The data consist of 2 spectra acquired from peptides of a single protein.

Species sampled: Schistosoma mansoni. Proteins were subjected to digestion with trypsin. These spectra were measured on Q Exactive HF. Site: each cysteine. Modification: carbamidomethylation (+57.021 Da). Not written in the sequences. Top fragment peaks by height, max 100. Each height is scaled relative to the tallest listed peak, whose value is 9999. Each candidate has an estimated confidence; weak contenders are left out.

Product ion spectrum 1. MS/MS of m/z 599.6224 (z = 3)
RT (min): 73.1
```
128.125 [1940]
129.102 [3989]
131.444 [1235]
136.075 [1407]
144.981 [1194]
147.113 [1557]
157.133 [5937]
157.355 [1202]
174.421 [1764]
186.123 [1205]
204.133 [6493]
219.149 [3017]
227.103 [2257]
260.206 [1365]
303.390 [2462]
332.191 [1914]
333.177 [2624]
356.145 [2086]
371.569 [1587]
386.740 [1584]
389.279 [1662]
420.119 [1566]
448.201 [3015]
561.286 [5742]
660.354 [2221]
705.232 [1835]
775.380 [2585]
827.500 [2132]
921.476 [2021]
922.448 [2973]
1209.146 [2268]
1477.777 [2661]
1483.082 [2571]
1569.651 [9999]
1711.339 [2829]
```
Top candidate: FVSSPEEVFDVIDEGK
Estimated confidence: almost certain
Also possible: none
Peak annotations:
- 129.102: y1-H2O
- 147.113: y1
- 186.123: y2-H2O
- 204.133: y2
- 219.149: a2
- 333.177: y3
- 356.145: int(PEE)
- 448.201: y4
- 561.286: y5
- 660.354: y6
- 775.380: y7
- 922.448: y8

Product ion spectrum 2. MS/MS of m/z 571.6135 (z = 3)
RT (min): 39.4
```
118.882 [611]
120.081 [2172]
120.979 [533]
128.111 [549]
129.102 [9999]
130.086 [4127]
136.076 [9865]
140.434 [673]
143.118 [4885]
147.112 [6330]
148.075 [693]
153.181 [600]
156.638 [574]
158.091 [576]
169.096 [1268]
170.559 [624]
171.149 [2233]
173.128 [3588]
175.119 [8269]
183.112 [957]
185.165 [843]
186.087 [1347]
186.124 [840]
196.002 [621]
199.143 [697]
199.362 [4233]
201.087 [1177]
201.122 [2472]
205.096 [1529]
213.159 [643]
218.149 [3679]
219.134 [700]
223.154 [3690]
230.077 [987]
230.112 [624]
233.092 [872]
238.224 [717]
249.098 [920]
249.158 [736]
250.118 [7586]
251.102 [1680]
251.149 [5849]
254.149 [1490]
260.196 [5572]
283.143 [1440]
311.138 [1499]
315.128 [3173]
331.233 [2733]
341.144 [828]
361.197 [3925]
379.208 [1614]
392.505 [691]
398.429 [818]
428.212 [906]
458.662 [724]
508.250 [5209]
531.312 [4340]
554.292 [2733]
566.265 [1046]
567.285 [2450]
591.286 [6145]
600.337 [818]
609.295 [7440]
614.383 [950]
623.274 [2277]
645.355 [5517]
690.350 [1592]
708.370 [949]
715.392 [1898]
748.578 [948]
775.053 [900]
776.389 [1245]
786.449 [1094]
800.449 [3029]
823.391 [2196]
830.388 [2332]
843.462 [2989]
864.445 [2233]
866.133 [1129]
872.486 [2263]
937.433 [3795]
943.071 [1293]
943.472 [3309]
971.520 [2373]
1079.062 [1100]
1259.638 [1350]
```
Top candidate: HLQETVDNMNAEIAK
Estimated confidence: almost certain
Also possible: none
Peak annotations:
- 129.102: y1-H2O
- 130.086: y1-NH3
- 147.112: y1
- 201.122: y2-NH3
- 218.149: y2
- 223.154: a2
- 251.149: b2
- 315.128: int(NAE)
- 331.233: y3
- 361.197: b3-H2O
- 379.208: b3
- 428.212: int(NAEI)
- 508.250: b4
- 531.312: y5
- 591.286: b5-H2O
- 609.295: b5
- 645.355: y6
- 690.350: b6-H2O
- 708.370: b6
- 776.389: y7
- 823.391: b7
- 937.433: b8

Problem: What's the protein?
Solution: Kinesin heavy chain (A0A3Q0KBF8).

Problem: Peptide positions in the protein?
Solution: FVSSPEEVFDVIDEGK (170-185), HLQETVDNMNAEIAK (687-701).

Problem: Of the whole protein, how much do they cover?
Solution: 31 of its 1040 residues (3%).